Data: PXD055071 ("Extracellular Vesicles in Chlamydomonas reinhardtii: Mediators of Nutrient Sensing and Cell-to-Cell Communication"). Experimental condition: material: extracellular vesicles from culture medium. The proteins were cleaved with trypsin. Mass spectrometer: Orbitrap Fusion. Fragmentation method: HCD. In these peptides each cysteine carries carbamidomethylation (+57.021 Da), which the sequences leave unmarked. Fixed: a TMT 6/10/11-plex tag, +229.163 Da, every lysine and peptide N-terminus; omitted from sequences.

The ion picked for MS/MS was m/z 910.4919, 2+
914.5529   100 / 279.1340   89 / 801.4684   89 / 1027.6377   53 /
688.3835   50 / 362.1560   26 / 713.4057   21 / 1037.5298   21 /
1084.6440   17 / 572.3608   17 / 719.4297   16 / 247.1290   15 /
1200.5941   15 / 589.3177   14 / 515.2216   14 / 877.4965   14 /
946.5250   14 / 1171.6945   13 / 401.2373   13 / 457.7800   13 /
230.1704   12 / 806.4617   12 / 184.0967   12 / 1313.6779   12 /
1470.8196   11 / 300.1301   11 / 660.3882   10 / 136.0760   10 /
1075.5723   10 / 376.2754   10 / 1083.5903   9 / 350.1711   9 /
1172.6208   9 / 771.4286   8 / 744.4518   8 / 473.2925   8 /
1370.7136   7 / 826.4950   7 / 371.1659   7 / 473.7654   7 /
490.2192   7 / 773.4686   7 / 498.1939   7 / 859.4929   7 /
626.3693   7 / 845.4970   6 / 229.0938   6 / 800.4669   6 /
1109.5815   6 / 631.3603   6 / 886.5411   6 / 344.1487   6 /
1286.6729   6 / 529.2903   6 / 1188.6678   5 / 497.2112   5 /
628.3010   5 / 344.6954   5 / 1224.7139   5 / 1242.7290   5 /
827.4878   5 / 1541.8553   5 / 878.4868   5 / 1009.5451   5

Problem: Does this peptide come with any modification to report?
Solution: The answer is no.

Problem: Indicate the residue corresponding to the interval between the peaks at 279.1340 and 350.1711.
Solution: The observed gap, 71.0371, agrees with the residue mass of alanine (A), 71.0371.

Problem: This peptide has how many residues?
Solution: 17 residues in total.

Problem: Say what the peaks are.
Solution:
b7 914.5529
y2 279.1340
b6 801.4684
b8 1027.6377
b5 688.3835
b9 1084.6440
b4 589.3177
b10 1171.6945
whole tag 230.1704
b14 1470.8196
internal AGGN 300.1301
a5 660.3882
immonium Y 136.0760
y3 350.1711
a6 773.4686
internal GGN 229.0938
b11-H2O 1224.7139
b11 1242.7290
b15 1541.8553

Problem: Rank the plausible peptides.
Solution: SGNTVLLIGSAGGNAPY (99%)

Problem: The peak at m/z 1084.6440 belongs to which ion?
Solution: Peak m/z 1084.6440 -> b9: the first 9 residues (SGNTVLLIG), charge 1+.

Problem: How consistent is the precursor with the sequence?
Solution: Referenced to the computed m/z of 910.4912, the error is +0.8 ppm.

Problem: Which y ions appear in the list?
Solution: y2 and y3.

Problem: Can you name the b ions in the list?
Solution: b4, b5, b6, b7, b8, b9, b10, b11, b14 and b15.